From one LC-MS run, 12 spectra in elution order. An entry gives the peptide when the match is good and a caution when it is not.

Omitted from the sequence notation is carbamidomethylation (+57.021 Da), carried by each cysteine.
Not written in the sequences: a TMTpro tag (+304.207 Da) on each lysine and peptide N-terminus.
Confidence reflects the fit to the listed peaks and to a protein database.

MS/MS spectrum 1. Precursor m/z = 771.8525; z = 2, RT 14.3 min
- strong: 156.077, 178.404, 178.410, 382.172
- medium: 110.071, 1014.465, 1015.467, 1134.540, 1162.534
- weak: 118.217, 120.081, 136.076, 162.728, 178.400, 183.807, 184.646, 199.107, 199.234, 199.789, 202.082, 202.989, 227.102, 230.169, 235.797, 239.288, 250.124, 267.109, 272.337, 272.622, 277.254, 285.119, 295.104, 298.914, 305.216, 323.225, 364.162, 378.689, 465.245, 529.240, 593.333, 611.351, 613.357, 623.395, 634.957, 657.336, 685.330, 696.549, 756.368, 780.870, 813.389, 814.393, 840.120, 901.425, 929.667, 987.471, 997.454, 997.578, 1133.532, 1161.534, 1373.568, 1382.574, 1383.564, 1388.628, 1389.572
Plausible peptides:
- CGYAGSNFPEH (99%)
Formula: C61[13C]7H96N16[15N]2O21S
Theoretical neutral mass: 1541.6894 Da
Precursor mass error: +0.7 ppm
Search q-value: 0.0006
Protein match: Actin-related protein 2 (ACTR2, P61160)
Neutral mass: 1541.690 Da
Ions assigned: 156.077 = y1 | 382.172 = y3 | 110.071 = Imm-H | 1014.465 = b7 | 756.368 = b4 | 685.330 = b3 | 267.109 = y2-18 | 120.081 = Imm-F | 465.245 = b1 | 813.389 = b5 | 285.119 = y2 | 657.336 = a3 | 1133.532 = a8 | 1161.534 = b8 | 529.240 = y4 | 136.076 = Imm-Y | 305.216 = intact tag | 364.162 = y3-18

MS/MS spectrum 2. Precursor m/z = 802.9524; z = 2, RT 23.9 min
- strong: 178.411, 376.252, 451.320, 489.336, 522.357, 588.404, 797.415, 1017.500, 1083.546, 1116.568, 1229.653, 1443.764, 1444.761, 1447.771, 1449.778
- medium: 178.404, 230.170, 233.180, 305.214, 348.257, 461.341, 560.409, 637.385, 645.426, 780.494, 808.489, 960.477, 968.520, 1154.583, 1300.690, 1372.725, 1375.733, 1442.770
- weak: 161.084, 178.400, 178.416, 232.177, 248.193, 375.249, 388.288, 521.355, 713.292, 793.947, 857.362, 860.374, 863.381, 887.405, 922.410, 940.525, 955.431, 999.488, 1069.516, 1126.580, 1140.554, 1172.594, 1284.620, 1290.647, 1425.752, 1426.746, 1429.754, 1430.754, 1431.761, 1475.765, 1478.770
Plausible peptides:
- AIVGYCDAK (99%)
Formula: C59[13C]14H119N13[15N]4O20S
Theoretical neutral mass: 1603.8889 Da
Precursor mass error: +0.8 ppm
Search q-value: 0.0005
Protein match: Profilin-2 (PFN2, P35080)
Neutral mass: 1603.890 Da
Ions assigned: 376.252 = b1 | 489.336 = b2 | 1017.500 = y6 | 522.357 = y2 | 588.404 = b3 | 1083.546 = b7 | 1116.568 = y7 | 797.415 = y4 | 1229.653 = y8 | 451.320 = y1 | 645.426 = b4 | 808.489 = b5 | 637.385 = y3 | 305.214 = intact tag | 1154.583 = b8 | 960.477 = y5 | 348.257 = a1 | 461.341 = a2 | 780.494 = a5 | 968.520 = b6 | 560.409 = a3 | 940.525 = a6 | 793.947 = p-18^2+ | 999.488 = y6-18

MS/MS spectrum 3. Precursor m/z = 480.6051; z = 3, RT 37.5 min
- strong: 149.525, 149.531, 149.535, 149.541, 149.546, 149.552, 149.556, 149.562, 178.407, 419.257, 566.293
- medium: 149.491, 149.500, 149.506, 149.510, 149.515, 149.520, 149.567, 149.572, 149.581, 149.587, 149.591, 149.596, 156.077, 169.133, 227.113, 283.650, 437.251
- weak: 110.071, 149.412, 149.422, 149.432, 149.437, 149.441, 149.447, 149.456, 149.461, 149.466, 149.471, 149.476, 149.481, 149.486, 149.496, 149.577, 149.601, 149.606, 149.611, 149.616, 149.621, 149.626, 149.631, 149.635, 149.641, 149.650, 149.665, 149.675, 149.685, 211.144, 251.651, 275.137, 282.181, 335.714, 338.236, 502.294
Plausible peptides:
- NM[+15.9949]PVQLPLAH (60%)
Neutral mass: 1438.793 Da
Ions assigned: 419.257 = b1 | 566.293 = b2 | 156.077 = y1 | 437.251 = y4 | 227.113 = y2 | 502.294 = b2-64 | 110.071 = Imm-H

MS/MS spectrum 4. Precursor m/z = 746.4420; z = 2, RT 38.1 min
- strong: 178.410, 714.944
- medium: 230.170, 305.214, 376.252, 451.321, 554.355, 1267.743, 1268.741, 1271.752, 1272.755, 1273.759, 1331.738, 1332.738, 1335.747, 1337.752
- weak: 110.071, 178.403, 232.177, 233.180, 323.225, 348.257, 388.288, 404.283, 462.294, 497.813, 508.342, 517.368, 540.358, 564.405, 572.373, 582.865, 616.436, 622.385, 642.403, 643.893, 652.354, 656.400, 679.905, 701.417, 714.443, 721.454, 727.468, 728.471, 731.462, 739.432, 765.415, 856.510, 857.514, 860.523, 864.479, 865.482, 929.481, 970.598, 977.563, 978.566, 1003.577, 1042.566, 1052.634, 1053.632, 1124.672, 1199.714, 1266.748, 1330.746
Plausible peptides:
- AM[+15.9949]LEYLK (80%)
Neutral mass: 1490.869 Da
Ions assigned: 451.321 = y1 | 376.252 = b1 | 305.214 = intact tag | 701.417 = b4-64 | 564.405 = y2 | 714.443 = p-64^2+ | 727.468 = y3 | 864.479 = b5-64 | 348.257 = a1 | 977.563 = b6-64 | 856.510 = y4 | 572.373 = b3-64 | 1052.634 = y6-64 | 765.415 = b4

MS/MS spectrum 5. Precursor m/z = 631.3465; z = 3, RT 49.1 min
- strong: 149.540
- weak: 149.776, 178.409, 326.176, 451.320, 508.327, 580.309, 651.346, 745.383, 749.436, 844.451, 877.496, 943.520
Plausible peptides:
- AM[+15.9949]GAAQVVVTD[-18.0106]LSATR (10%)
- AM[+15.9949]GAAQVVVT[-18.0106]DLSATR (10%)
- AM[+15.9949]GAAQVVVTDLSAT[-18.0106]R (10%)
- AM[+15.9949]GAAQVVVTDLS[-18.0106]ATR (5%)
The doubt is over which residue is modified.
Neutral mass: 1891.018 Da
Ions assigned under the best match: 943.520 = y9 | 651.346 = b4 | 844.451 = y8 | 580.309 = b3 | 745.383 = y7

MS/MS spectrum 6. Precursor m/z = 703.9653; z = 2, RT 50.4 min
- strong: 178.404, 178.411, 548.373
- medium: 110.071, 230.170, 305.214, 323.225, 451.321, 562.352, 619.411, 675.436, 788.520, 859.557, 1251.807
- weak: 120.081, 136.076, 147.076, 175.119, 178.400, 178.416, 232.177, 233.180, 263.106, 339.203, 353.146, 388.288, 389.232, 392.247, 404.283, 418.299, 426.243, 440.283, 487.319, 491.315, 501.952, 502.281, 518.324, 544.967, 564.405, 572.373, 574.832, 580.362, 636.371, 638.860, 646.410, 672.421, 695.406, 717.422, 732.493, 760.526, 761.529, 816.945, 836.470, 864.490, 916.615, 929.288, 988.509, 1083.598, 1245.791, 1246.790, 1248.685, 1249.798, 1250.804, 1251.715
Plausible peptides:
- SVALLAPK (99%)
Formula: C53[13C]14H117N11[15N]4O16
Theoretical neutral mass: 1405.9154 Da
Precursor mass error: +0.5 ppm
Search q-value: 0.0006
Protein match: Biorientation of chromosomes in cell division protein 1-like 1 (BOD1L1, Q8NFC6)
Neutral mass: 1405.916 Da
Ions assigned: 548.373 = y2 | 451.321 = y1 | 859.557 = b6 | 675.436 = b4 | 562.352 = b3 | 788.520 = b5 | 619.411 = y3 | 305.214 = intact tag | 392.247 = b1 | 732.493 = y4 | 916.615 = y6 | 491.315 = b2 | 760.526 = a5

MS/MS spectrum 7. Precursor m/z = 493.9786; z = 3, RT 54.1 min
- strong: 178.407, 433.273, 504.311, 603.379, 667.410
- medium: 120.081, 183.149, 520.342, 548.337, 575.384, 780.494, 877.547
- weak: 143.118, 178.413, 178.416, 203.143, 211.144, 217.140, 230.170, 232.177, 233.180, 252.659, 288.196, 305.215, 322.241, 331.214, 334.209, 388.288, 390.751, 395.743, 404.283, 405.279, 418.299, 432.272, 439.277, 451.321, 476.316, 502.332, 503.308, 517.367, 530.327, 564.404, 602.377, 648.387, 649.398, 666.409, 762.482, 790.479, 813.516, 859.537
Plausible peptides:
- QAVPLFS[-18.0106]K (90%)
Formula: C58[13C]14H116N12[15N]4O16
Theoretical neutral mass: 1478.9106 Da
Precursor mass error: +2.3 ppm
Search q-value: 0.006
Protein match: Apoptosis inhibitor 5 (API5, Q9BZZ5)
Neutral mass: 1478.914 Da
Ions assigned: 504.311 = b2 | 603.379 = b3 | 433.273 = b1 | 667.410 = y3 | 183.149 = internal PL-28 | 877.547 = y5 | 120.081 = Imm-F | 780.494 = y4 | 575.384 = a3 | 520.342 = y2 | 305.215 = intact tag | 476.316 = a2 | 451.321 = y1 | 211.144 = internal PL | 439.277 = y5^2+ | 334.209 = y3^2+ | 405.279 = a1 | 502.332 = y2-18 | 813.516 = b5 | 649.398 = y3-18 | 390.751 = y4^2+ | 859.537 = y5-18 | 762.482 = y4-18

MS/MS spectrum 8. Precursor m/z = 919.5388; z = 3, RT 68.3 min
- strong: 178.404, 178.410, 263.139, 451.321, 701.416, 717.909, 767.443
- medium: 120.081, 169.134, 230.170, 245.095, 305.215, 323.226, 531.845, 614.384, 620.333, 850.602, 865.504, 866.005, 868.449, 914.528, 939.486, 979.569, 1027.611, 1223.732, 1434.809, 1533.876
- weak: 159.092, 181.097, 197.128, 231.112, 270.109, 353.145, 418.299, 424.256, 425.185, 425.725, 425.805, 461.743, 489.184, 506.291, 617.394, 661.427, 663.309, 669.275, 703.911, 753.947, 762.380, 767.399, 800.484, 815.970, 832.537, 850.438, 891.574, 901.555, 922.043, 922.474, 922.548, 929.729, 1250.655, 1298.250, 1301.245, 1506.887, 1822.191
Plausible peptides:
- LKPDEGGEVPVLNVSYK (99%)
Formula: C107[13C]21H209N23[15N]6O36
Theoretical neutral mass: 2755.5942 Da
Precursor mass error: +0.1 ppm
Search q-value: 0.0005
Protein match: ATP-binding cassette sub-family E member 1 (ABCE1, P61221)
Neutral mass: 2755.595 Da
Ions assigned: 717.909 = b8^2+ | 701.416 = y3 | 767.443 = b9^2+ | 451.321 = y1 | 1223.732 = y8 | 614.384 = y2 | 914.528 = y5 | 1533.876 = b9 | 866.005 = b11^2+ 13C | 1027.611 = y6 | 305.215 = intact tag | 865.504 = b11^2+ | 531.845 = b4^2+ | 1434.809 = b8 | 850.602 = b2 | 418.299 = b1 | 800.484 = y4 | 424.256 = internal PVLN | 922.548 = b12^2+ 13C | 815.970 = b10^2+ | 425.805 = b2^2+ | 922.043 = b12^2+

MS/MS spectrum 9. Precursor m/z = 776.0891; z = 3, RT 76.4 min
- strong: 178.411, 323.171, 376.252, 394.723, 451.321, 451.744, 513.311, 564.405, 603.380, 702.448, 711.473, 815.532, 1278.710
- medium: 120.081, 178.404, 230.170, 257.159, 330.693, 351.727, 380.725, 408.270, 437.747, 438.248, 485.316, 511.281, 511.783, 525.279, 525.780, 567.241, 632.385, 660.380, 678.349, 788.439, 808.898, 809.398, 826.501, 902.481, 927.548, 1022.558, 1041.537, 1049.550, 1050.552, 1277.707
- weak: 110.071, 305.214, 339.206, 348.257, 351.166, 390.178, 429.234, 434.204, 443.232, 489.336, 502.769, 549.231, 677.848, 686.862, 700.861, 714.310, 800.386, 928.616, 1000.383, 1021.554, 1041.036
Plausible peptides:
- AHFQNFPN[-17.0265]GVTDFIK (70%)
Neutral mass: 2325.245 Da
Ions assigned: 451.321 = y1 | 451.744 = b5^2+ | 513.311 = b2 | 564.405 = y2 | 394.723 = b4^2+ | 376.252 = b1 | 711.473 = y3 | 120.081 = Imm-F | 927.548 = y5 | 1050.552 = b6 13C | 525.780 = b6^2+ 13C | 660.380 = b3 | 525.279 = b6^2+ | 1049.550 = b6 | 902.481 = b5 | 1277.707 = y9 | 826.501 = y4 | 257.159 = b2^2+ | 567.241 = internal PN[-17.0265]GVTD | 788.439 = b4 | 330.693 = b3^2+ | 485.316 = a2 | 632.385 = a3 | 351.166 = internal PN[-17.0265]GV | 305.214 = intact tag | 110.071 = Imm-H | 1021.554 = a6 | 390.178 = internal FQN | 443.232 = b5-17^2+ | 348.257 = a1

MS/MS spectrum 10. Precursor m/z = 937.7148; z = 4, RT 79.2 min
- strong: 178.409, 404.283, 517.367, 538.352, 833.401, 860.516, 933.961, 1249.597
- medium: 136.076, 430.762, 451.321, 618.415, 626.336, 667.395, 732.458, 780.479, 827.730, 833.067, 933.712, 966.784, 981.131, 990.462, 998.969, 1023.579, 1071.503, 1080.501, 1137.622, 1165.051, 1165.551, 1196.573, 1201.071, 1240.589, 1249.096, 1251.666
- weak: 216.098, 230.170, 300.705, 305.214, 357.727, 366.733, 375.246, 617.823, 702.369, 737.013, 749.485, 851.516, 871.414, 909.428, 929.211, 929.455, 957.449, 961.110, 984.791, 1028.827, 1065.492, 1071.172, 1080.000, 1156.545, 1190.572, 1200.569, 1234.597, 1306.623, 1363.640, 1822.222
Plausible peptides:
- VITNQYNNPAGLYSSENISNFNNALESK plus a calcium ion in place of two protons (+37.947 Da), site not determined (90%)
Protein match: PDZ and LIM domain protein 1 (PDLIM1, O00151)
Neutral mass: 3746.830 Da
Ions assigned: 1249.597 = y20^2+ 13C | 860.516 = b5 | 517.367 = b2 | 538.352 = y2 | 404.283 = b1 | 667.395 = y3 | 1165.551 = y18^2+ 13C | 136.076 = Imm-Y | 618.415 = b3 | 732.458 = b4 | 780.479 = y4 | 451.321 = y1 | 1249.096 = y20^2+ | 1251.666 = b8 | 1080.501 = y16^2+ 13C | 1137.622 = b7 | 1023.579 = b6 | 1201.071 = y19^2+ 13C | 1165.051 = y18^2+ | 1240.589 = y20-17^2+ | 305.214 = intact tag | 851.516 = y5 | 1080.000 = y16^2+ | 1200.569 = y19^2+ | 1156.545 = y18-17^2+ | 216.098 = internal TN

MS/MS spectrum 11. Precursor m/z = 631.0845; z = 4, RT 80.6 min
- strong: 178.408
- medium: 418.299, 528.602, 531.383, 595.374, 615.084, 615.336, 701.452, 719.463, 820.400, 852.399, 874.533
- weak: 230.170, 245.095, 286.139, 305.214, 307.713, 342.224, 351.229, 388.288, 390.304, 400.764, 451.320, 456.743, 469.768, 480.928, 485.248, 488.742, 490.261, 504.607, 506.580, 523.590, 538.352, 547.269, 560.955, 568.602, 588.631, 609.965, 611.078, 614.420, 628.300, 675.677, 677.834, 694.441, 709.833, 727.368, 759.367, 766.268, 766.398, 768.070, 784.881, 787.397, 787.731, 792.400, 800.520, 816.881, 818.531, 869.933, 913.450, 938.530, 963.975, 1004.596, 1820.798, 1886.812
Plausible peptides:
- LITSVADVVNNDPM[+15.9949]VGSK plus a calcium ion in place of two protons (+37.947 Da), site not determined (90%)
Protein match: Glycogen phosphorylase, liver form (PYGL, P06737)
Neutral mass: 2520.309 Da
Ions assigned: 418.299 = b1 | 719.463 = b4 | 531.383 = b2 | 615.084 = p-64^4+ | 820.400 = y13-64^2+ | 615.336 = p-64^4+ 13C | 701.452 = b4-18 | 874.533 = y6-64 | 595.374 = y3 | 852.399 = y13^2+ | 938.530 = y6 | 1004.596 = b7 | 614.420 = b3-18 | 694.441 = y4 | 816.881 = y12^2+ | 784.881 = y12-64^2+ | 727.368 = y11-64^2+ | 677.834 = y10-64^2+ | 451.320 = y1 | 818.531 = b5 | 469.768 = y6^2+ | 305.214 = intact tag | 538.352 = y2 | 709.833 = y10^2+ | 759.367 = y11^2+ | 390.304 = a1 | 800.520 = b5-18 | 286.139 = internal VAD

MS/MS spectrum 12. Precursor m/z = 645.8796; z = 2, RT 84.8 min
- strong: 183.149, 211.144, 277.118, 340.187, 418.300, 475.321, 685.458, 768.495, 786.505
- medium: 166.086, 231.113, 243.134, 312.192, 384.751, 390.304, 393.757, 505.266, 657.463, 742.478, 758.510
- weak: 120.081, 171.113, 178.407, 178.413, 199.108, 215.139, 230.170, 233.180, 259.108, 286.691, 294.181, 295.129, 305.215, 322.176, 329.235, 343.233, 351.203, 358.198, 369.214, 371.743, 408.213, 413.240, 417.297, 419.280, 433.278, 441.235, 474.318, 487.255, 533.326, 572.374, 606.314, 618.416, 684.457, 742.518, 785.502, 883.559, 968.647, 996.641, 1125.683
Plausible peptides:
- IGPITPLEF (90%)
Formula: C56[13C]7H100N10[15N]2O16
Theoretical neutral mass: 1289.7556 Da
Precursor mass error: -8.5 ppm
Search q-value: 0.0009
Protein match: Bleomycin hydrolase (BLMH, Q13867)
Neutral mass: 1289.745 Da
Ions assigned: 786.505 = b5 | 685.458 = b4 | 183.149 = internal PI-28 | 418.300 = b1 | 277.118 = y2-18 | 475.321 = b2 | 768.495 = b5-18 | 340.187 = internal PLE | 211.144 = internal PI | 657.463 = a4 | 505.266 = y4 | 758.510 = a5 | 243.134 = internal LE | 166.086 = y1 | 390.304 = a1 | 312.192 = internal PIT | 996.641 = b7 | 295.129 = y2 | 305.215 = intact tag | 120.081 = Imm-F | 294.181 = internal PIT-18 | 441.235 = internal TPLE | 968.647 = a7 | 572.374 = b3 | 215.139 = internal IT | 487.255 = y4-18 | 408.213 = y3 | 606.314 = y5 | 199.108 = internal TP | 171.113 = internal TP-28 | 322.176 = internal PLE-18 | 369.214 = internal GPIT | 1125.683 = b8 | 883.559 = b6

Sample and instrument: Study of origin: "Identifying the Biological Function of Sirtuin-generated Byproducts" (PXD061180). Species sampled: Homo sapiens. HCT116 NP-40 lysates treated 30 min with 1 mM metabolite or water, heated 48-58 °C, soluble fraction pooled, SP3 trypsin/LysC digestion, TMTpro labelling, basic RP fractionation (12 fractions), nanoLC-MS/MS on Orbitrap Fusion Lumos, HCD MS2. Sample conditions: strain: HCT116; material: cell lysate; extract: soluble fraction after 48-58 °C heat gradient; multiplexed treatments: water control, O-acetyl-ADP-ribose, ADP-ribose, nicotinamide, NAD, AMP (1 mM each). The digestion used trypsin. Spectra were recorded on Orbitrap Fusion Lumos using HCD fragmentation.